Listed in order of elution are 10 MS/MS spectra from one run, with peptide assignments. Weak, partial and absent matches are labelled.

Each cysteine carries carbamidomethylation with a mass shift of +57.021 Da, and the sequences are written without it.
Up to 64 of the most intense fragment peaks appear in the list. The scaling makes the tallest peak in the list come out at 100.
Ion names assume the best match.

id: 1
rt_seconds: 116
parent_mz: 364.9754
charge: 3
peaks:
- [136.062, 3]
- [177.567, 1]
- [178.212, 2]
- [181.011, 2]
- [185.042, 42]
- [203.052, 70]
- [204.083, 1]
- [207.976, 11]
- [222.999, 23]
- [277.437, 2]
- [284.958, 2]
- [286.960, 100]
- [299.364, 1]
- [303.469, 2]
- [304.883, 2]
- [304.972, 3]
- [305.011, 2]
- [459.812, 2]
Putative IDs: no reliable match

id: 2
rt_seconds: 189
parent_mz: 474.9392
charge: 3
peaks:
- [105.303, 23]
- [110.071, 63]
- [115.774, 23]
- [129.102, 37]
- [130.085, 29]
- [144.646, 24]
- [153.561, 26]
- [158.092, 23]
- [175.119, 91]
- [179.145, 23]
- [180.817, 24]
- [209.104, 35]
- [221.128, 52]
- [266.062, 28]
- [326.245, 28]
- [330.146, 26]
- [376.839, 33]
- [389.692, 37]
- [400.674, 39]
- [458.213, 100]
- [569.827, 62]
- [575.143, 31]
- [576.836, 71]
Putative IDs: unassigned

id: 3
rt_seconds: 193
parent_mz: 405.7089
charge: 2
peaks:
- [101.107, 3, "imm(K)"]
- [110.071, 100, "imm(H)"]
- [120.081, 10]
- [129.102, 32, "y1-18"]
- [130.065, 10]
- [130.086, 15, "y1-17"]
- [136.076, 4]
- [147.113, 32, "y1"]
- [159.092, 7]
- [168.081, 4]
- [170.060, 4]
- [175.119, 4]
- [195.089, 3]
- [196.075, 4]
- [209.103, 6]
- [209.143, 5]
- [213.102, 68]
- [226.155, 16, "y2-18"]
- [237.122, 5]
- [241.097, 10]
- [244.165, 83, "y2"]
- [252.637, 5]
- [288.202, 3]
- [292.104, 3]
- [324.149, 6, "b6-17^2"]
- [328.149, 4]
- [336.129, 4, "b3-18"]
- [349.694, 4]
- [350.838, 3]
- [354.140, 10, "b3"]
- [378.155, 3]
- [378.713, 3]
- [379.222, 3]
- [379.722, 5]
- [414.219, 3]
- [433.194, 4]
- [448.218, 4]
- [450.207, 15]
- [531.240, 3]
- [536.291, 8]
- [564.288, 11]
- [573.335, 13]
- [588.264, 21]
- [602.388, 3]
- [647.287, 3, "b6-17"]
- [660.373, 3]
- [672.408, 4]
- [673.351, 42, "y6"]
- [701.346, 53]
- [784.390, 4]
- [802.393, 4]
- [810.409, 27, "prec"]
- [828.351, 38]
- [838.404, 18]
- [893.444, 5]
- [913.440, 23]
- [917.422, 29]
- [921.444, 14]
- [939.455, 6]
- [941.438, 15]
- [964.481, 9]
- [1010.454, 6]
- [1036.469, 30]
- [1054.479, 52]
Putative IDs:
1) HSENVPK: 45%

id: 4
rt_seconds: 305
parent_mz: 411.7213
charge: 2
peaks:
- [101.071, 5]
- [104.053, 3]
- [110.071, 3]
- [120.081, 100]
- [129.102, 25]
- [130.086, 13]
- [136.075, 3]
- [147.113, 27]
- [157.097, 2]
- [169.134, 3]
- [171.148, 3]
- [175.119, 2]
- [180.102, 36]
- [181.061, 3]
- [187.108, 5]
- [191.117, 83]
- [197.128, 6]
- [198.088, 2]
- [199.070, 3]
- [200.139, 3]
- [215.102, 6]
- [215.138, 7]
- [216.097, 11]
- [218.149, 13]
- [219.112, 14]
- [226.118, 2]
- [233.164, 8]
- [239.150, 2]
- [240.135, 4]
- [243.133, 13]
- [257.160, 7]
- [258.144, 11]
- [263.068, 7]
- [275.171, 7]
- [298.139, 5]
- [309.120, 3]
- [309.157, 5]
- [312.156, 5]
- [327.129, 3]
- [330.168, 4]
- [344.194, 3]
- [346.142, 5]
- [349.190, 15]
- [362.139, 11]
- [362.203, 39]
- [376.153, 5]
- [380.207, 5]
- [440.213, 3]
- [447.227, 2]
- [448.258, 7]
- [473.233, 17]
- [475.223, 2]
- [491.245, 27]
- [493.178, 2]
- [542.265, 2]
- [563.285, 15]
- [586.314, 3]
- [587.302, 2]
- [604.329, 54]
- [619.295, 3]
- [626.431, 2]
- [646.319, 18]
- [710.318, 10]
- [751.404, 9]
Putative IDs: no peptide assigned
Some peaks fit a peptide that may have been co-isolated: LM[Oxidation]DVMAK (2+), giving 147.113: y1, 218.149: y2, 349.190: y3, 376.153: b3, 448.258: y4, 475.223: b4, 563.285: y5, 710.318: y6

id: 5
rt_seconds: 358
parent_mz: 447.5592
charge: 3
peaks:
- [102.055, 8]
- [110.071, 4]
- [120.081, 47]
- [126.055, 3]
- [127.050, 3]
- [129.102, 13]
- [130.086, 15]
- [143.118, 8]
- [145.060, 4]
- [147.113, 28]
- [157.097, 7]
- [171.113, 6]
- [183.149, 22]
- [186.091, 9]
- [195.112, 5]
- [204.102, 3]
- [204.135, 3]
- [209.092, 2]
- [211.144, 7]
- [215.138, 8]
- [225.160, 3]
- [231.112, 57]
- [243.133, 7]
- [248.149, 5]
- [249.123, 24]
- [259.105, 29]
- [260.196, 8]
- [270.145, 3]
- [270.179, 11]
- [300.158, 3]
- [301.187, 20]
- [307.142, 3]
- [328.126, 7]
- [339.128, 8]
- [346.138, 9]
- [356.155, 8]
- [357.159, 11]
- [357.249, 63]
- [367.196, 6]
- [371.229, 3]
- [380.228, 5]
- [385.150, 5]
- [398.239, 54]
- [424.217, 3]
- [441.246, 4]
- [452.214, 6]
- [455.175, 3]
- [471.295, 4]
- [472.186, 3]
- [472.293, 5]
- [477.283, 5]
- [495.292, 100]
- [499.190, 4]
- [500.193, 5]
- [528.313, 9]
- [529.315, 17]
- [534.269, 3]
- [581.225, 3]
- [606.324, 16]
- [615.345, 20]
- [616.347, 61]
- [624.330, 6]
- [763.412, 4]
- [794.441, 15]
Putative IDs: unknown

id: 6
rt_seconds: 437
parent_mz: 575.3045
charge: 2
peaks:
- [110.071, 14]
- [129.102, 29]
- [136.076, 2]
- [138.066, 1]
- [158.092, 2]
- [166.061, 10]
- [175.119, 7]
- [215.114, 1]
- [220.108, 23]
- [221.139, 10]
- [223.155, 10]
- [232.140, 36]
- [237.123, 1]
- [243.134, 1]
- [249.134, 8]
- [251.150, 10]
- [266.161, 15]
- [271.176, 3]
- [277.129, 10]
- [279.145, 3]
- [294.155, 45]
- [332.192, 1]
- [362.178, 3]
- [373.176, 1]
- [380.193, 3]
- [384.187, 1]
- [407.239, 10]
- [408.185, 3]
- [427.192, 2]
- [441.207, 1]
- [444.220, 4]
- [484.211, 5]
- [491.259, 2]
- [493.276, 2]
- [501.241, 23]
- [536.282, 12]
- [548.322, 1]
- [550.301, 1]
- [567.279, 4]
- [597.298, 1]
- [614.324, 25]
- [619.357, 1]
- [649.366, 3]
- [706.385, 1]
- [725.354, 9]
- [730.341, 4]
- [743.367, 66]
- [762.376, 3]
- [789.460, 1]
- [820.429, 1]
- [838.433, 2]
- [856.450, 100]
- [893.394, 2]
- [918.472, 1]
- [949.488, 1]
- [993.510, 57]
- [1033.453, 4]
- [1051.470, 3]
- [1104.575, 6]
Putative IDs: none found

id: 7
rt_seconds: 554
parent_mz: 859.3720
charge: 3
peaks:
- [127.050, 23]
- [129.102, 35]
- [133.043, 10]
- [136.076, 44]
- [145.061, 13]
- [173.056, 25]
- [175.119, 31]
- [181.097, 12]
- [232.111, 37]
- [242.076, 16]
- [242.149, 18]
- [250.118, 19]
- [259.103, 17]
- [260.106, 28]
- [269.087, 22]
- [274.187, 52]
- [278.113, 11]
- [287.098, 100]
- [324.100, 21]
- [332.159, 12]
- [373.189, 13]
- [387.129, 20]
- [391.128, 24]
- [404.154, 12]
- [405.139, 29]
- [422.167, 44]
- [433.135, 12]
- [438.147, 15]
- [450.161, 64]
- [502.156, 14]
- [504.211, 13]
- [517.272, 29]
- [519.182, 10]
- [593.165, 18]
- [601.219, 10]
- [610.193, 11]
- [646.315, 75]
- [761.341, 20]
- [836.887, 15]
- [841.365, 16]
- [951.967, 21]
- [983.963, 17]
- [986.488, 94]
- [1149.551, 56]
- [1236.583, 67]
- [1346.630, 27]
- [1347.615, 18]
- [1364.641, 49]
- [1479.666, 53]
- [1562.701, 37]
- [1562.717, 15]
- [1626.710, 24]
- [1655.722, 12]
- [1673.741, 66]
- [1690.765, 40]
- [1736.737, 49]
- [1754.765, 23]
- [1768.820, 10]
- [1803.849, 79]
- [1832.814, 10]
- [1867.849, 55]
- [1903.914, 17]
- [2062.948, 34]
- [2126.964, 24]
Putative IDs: no reliable match

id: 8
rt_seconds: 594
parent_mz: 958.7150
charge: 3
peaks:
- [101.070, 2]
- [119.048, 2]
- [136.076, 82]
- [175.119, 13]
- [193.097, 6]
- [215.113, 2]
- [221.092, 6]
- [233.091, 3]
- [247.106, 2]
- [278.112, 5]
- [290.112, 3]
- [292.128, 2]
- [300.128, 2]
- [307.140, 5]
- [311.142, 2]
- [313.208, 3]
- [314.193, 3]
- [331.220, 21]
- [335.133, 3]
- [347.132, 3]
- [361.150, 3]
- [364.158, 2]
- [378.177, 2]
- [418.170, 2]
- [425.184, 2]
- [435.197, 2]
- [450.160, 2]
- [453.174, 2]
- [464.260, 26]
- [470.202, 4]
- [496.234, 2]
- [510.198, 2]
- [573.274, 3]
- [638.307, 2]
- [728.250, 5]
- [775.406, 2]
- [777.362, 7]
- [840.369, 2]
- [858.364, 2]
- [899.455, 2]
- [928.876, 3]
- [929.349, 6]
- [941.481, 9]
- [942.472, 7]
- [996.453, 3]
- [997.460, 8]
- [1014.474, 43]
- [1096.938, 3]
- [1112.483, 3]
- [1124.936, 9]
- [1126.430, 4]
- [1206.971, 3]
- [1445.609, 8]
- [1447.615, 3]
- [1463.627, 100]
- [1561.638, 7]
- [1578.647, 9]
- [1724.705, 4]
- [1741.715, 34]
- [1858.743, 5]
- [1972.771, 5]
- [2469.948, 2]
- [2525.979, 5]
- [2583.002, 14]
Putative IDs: unknown

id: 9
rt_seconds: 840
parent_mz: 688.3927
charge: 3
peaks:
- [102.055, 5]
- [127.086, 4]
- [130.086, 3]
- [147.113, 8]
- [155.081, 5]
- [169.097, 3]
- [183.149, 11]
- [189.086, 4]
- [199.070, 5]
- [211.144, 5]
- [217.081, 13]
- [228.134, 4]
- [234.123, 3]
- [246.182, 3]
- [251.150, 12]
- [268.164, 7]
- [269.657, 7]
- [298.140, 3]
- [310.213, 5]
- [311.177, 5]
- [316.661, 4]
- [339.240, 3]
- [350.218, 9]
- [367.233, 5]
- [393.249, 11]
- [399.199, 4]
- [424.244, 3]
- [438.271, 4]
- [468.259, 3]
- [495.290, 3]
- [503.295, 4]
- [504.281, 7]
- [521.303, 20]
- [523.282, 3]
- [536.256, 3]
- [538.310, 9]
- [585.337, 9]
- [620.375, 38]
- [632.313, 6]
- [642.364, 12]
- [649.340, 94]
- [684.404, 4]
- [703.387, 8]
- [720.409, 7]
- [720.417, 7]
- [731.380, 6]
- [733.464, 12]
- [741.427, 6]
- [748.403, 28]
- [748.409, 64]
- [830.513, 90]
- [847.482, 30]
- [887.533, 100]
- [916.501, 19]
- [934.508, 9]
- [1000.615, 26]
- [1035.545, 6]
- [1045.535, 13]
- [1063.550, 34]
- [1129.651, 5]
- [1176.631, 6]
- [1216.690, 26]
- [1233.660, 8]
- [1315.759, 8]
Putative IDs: unknown

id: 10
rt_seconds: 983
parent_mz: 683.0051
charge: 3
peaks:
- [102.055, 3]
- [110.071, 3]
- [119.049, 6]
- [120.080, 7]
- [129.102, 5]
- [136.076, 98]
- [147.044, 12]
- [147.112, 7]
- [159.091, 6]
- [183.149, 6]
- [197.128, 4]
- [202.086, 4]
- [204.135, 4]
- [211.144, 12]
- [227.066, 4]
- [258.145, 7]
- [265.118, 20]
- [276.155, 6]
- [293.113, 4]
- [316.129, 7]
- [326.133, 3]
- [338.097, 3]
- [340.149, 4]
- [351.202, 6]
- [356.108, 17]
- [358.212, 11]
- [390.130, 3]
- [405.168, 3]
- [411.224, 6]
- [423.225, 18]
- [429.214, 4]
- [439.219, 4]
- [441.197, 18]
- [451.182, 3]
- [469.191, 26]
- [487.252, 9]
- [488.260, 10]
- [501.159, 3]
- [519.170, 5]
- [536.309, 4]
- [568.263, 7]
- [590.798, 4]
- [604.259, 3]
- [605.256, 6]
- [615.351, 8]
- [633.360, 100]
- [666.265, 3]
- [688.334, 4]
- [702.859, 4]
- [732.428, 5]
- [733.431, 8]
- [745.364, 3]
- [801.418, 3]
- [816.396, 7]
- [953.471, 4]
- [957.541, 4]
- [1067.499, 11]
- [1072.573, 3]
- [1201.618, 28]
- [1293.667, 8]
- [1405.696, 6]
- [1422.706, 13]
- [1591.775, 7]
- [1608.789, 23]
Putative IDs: no reliable match

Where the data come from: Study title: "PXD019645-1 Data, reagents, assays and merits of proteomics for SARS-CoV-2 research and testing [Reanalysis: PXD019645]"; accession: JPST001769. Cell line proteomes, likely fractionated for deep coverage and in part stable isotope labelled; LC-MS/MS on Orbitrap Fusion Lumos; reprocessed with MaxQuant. Protease for the digest: trypsin. These spectra were measured on Orbitrap Fusion Lumos.